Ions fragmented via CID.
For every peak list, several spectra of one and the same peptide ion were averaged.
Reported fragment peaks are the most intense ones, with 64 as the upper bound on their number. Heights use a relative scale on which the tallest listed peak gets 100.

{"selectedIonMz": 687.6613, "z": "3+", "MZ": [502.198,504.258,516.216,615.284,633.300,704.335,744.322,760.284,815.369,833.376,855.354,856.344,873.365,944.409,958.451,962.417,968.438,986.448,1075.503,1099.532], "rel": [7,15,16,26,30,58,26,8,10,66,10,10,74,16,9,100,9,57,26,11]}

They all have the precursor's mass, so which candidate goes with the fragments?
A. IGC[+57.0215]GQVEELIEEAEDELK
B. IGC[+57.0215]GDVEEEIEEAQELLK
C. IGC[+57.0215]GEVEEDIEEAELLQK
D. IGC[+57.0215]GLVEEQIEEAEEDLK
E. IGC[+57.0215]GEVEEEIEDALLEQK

Best fit: A

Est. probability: 0.99
Peak assignments: 504.258 = y4; 633.300 = y5; 704.335 = y6; 833.376 = y7; 962.417 = y8; 1075.503 = y9; 516.216 = b5; 615.284 = b6; 744.322 = b7; 873.365 = b8; 986.448 = b9; 1099.532 = b10; 815.369 = y7-H2O; 944.409 = y8-H2O; 855.354 = b8-H2O; 856.344 = b8-NH3; 968.438 = b9-H2O; 958.451 = a9